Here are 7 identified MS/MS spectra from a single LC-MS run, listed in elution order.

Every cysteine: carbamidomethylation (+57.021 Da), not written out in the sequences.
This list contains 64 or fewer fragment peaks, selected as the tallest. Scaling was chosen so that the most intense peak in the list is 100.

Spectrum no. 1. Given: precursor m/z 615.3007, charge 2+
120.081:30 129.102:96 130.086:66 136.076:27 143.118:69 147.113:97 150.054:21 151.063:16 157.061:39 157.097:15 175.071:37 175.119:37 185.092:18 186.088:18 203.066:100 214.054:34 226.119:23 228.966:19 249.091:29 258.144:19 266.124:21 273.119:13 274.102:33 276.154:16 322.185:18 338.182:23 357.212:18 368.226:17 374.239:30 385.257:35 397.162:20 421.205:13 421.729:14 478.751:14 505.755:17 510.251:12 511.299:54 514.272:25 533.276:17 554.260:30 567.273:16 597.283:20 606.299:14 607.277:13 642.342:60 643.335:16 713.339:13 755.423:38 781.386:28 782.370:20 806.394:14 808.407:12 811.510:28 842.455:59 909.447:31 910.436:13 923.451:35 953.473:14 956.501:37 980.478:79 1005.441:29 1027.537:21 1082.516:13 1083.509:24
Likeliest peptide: SDANSLMHQVK
Assignment confidence: confident
Mass error: -0.1 ppm | Share of listed intensity explained: 46% | Stretches of unproven order: S1-D2, Q9-V10
Peak identities: y1-H2O = 129.10, y1-NH3 = 130.09, y1 = 147.11, a2 = 175.07, b2 = 203.07, int ANS = 273.12, b3 = 274.10, y3-NH3 = 357.21, y3 = 374.24, int MHQ = 397.16, y7²⁺ = 421.73, y8²⁺ = 478.75, y9-NH3²⁺ = 505.76, int LMHQ = 510.25, y4 = 511.30, y9²⁺ = 514.27, parent-H2O²⁺ = 606.30, y5 = 642.34, y6 = 755.42, y7 = 842.46, y8 = 956.50, y9 = 1027.54

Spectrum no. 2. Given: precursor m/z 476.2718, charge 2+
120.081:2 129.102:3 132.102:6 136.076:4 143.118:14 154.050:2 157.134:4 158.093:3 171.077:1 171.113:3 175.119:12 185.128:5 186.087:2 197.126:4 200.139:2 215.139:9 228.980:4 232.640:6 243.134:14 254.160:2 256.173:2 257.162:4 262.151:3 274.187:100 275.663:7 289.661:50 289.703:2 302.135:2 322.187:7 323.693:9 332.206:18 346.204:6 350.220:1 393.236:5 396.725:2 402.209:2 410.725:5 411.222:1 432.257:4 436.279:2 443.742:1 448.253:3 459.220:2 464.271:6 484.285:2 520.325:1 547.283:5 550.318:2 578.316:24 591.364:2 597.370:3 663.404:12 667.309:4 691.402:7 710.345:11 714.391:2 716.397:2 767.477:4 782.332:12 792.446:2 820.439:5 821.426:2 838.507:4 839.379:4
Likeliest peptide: RVHANIEL
Assignment confidence: confident
Mass error: -0.8 ppm | Share of listed intensity explained: 34% | Stretches of unproven order: R1-H3
Peak identities: y1 = 132.10, b4²⁺ = 232.64, y2-H2O = 243.13, b5²⁺ = 289.66, b6²⁺ = 346.20, b3 = 393.24, b7-NH3²⁺ = 402.21, b7²⁺ = 410.73, a4 = 436.28, b4 = 464.27, a5 = 550.32, b5 = 578.32, a6 = 663.40, b6 = 691.40, a7 = 792.45, b7 = 820.44

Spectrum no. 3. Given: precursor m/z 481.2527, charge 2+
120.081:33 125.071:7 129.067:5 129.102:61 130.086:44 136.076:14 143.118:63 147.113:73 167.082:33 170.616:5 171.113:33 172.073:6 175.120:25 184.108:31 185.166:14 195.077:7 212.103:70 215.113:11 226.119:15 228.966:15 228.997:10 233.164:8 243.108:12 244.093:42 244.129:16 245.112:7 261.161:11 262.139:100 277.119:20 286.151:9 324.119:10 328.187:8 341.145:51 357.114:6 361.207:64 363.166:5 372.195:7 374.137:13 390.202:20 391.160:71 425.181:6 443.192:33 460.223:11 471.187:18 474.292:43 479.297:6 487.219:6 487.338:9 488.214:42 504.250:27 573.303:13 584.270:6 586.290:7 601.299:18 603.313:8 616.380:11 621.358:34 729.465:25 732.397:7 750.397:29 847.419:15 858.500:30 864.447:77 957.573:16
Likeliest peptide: PNEFLVDK
Assignment confidence: confident
Mass error: -0.8 ppm | Share of listed intensity explained: 68% | Stretches of unproven order: none
Peak identities: imm F = 120.08, y1-H2O = 129.10, y1-NH3 = 130.09, y1 = 147.11, a2 = 184.11, b2-NH3 = 195.08, b2 = 212.10, int FL-CO = 233.16, int NE = 244.09, y2-H2O = 244.13, y2-NH3 = 245.11, int FL = 261.16, y2 = 262.14, int EF = 277.12, b3-NH3 = 324.12, int LVD = 328.19, b3 = 341.15, y3 = 361.21, int EFL = 390.20, int NEF = 391.16, b4-NH3 = 471.19, y4 = 474.29, b4 = 488.21, a5 = 573.30, b5-NH3 = 584.27, b5 = 601.30, y5 = 621.36, y6-H2O = 732.40, y6 = 750.40, y7-NH3 = 847.42, y7 = 864.45
Likely co-fragmented peptide: AVAGGGAVEIEIAKR/3 at m/z 480.94, with b2 = 171.11, y1 = 175.12, y4 = 487.34, y5 = 616.38, y6 = 729.47, y7 = 858.50, y8 = 957.57

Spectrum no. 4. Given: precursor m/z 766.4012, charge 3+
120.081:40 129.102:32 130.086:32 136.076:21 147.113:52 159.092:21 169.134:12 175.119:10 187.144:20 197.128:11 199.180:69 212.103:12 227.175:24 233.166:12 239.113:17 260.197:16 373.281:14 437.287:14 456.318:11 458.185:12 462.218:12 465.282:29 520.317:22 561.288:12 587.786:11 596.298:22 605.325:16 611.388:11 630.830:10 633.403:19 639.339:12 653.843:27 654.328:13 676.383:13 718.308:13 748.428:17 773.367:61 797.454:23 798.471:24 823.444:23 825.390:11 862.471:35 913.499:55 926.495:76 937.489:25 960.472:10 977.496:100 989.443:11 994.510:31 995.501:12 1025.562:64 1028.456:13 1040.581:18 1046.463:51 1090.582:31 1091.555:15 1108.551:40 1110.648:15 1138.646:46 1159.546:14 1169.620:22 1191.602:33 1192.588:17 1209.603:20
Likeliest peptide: RLVLEADEVLIGTDPDVEGEK
Assignment confidence: confident
Mass error: +0.8 ppm | Share of listed intensity explained: 33% | Stretches of unproven order: R1-E5, A6-D7, T13-D14, P15-D16, E18-E20
Peak identities: y1-H2O = 129.10, y1-NH3 = 130.09, y1 = 147.11, b4-NH3²⁺ = 233.17, y4 = 462.22, y5 = 561.29, b5 = 611.39, y7 = 773.37, b7 = 797.45, b8 = 926.50, y9 = 989.44, b9 = 1025.56, y10-H2O = 1028.46, y10 = 1046.46, a10 = 1110.65, b10 = 1138.65, y11 = 1159.55
Likely co-fragmented peptide: IITHPNFNGNTLDNDIM[+15.9949]LIK/3 at m/z 767.06, with b2 = 227.18, y2 = 260.20, y3 = 373.28, b4 = 465.28, y4 = 520.32, y5 = 633.40, y6 = 748.43, b7 = 823.44, y7 = 862.47, b8 = 937.49, y8 = 977.50, b9 = 994.51, y9 = 1090.58, b10 = 1108.55, b11 = 1209.60

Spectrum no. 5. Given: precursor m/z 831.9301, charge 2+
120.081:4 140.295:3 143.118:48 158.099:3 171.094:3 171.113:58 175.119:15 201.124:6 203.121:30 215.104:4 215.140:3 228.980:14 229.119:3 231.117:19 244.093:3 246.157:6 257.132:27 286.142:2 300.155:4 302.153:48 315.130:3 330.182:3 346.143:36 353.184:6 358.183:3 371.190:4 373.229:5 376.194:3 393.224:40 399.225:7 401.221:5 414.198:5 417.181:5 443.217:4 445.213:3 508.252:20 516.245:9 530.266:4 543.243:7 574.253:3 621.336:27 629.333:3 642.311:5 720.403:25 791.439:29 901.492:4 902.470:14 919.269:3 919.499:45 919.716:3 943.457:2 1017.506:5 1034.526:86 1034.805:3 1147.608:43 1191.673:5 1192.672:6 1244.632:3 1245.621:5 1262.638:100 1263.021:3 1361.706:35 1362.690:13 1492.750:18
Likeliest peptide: AVMVDIDQAVIDFAR
Assignment confidence: confident
Mass error: +0.6 ppm | Share of listed intensity explained: 86% | Stretches of unproven order: A1-V2
Peak identities: imm F = 120.08, a2 = 143.12, b2 = 171.11, y1 = 175.12, int DI-CO = 201.12, int VM-CO = 203.12, int VD = 215.10, int DI = 229.12, int VM = 231.12, int DQ = 244.09, y2 = 246.16, b3 = 302.15, int DQA = 315.13, int VMV = 330.18, int MVD = 346.14, a4 = 373.23, y3-NH3 = 376.19, y3 = 393.22, int AVID = 399.23, b4 = 401.22, int DQAV = 414.20, int VDID = 443.22, int VMVD = 445.21, y4 = 508.25, b5 = 516.25, y5 = 621.34, b6 = 629.33, y6 = 720.40, y7 = 791.44, y8-H2O = 901.49, y8-NH3 = 902.47, y8 = 919.50, b9 = 943.46, y9-NH3 = 1017.51, y9 = 1034.53, y10 = 1147.61, y11-H2O = 1244.63, y11-NH3 = 1245.62, y11 = 1262.64, y12 = 1361.71, y13 = 1492.75

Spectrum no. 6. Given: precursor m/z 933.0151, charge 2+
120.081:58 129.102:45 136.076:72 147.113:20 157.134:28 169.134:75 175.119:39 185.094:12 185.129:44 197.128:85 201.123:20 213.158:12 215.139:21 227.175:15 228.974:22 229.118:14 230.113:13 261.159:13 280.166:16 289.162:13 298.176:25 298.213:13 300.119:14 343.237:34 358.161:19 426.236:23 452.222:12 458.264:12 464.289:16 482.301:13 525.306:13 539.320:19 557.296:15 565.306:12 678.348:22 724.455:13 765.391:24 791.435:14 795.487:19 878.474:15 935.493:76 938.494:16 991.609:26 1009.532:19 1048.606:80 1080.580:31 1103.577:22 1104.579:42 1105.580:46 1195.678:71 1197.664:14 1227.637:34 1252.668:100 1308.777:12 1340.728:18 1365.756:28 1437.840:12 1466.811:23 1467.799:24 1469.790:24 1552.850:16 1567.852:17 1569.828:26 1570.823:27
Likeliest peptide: VPVTGALFAAFLGYDPVK
Assignment confidence: confident
Mass error: +1.2 ppm | Share of listed intensity explained: 40% | Stretches of unproven order: V1-P2, T4-A6, G13-Y14, P16-V17
Peak identities: imm F = 120.08, y1-H2O = 129.10, imm Y = 136.08, y1 = 147.11, a2 = 169.13, b2 = 197.13, int TGA = 230.11, int PVT-H2O = 280.17, int PVT = 298.18, y3 = 343.24, int PVTGA = 426.24, y4 = 458.26, b6 = 525.31, int PVTGAL = 539.32, y6 = 678.35, y7 = 791.44, y8 = 938.49, y9 = 1009.53, y10 = 1080.58, y11 = 1227.64, y12 = 1340.73, y15 = 1569.83, y15 isotope = 1570.82

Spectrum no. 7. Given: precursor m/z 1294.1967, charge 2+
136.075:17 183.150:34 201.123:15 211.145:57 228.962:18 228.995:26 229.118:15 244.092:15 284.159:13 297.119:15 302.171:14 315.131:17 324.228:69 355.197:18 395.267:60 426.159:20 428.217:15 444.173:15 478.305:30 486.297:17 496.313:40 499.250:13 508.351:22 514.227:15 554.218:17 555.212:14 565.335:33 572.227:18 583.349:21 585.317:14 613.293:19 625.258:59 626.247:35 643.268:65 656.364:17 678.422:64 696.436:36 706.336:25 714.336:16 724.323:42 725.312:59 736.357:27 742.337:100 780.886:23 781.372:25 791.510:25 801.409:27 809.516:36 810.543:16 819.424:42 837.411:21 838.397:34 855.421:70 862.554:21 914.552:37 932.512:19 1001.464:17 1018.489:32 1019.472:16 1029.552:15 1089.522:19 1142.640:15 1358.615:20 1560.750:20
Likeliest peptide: ENAEQAVIYADATLALPILATSLIS
Assignment confidence: fairly confident
Mass error: -0.2 ppm | Share of listed intensity explained: 61% | Stretches of unproven order: E1-N2, D11-A15, P17-S25
Peak identities: imm Y = 136.08, int LP-CO = 183.15, y2-H2O = 201.12, int LP = 211.15, b2 = 244.09, int TSL-H2O = 284.16, b3-H2O = 297.12, int TSL = 302.17, b3 = 315.13, int LPI = 324.23, int LALP = 395.27, b4-H2O = 426.16, int EQAV = 428.22, b4 = 444.17, int PILAT = 496.31, b5-H2O = 554.22, b5-NH3 = 555.21, b5 = 572.23, int PILATS = 583.35, b6-H2O = 625.26, b6-NH3 = 626.25, b6 = 643.27, b7-H2O = 724.32, b7-NH3 = 725.31, b7 = 742.34, b8-H2O = 837.41, b8-NH3 = 838.40, b8 = 855.42, y9 = 914.55, b9-NH3 = 1001.46, b9 = 1018.49, b10 = 1089.52, b13-H2O = 1358.62, b15 = 1560.75

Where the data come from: Recorded for this sample: organism: Metallosphaera javensis; material: whole cells; treatment: none (host monoculture). Peptides were produced with trypsin as the protease. Data were collected with HCD fragmentation on Orbitrap Exploris 480.